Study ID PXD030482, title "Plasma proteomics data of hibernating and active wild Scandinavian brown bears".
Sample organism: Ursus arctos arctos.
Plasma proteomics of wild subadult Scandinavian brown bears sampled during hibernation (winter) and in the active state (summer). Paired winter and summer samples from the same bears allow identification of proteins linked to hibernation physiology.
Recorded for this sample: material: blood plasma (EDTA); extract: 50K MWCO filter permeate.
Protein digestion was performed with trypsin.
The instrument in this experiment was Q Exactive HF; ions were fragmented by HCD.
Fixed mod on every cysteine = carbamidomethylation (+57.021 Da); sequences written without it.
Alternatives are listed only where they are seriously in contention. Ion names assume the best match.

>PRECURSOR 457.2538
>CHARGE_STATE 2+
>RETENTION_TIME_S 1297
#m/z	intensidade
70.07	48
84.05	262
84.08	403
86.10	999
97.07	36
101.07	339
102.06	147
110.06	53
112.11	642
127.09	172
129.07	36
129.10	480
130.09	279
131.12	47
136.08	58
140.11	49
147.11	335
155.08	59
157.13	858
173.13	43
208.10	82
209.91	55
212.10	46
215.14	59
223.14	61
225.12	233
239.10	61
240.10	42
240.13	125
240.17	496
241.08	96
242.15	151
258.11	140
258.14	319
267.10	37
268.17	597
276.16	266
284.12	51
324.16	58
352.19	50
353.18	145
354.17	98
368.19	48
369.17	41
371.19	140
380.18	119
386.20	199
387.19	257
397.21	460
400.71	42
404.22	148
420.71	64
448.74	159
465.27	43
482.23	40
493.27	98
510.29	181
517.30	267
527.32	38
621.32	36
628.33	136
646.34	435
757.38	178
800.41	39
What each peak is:
y1+ +K: 147.11
y2+ +E: 276.16
y3+ +Q: 404.22
y4+ +L: 517.30
y5+ +E: 646.34
b1+ +[+26.0157]-L: 140.11
b2+ +Q: 268.17
b3+ +E: 397.21
b4+ +L: 510.29
y1-H2O+: 129.10
y1-NH3+: 130.09
y2-H2O+: 258.14
y3-H2O+: 386.20
y3-NH3+: 387.19
y5-H2O+: 628.33
y6-NH3+: 757.38
b3-NH3+: 380.18
b4-NH3+: 493.27
b5-NH3+: 621.32
a1+: 112.11
a2+: 240.17
p-NH3++: 448.74
internal QE-H2O: 240.10
internal LQ: 242.15
internal QE: 258.11
internal QEL-H2O: 353.18
internal QEL: 371.19
imm(E-H2O): 84.05
imm(K-NH3): 84.08
imm(L/I): 86.10
imm(Q): 101.07
imm(E): 102.06
ID: [+26.0157]-LQELQEK, 0.85
Modified residues: an acetaldehyde adduct on the N-terminus | Theoretical neutral mass: 912.4916 Da | Intensity explained: 76% | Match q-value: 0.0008 | Observed mass: 912.493 Da | Order not shown by the fragments: none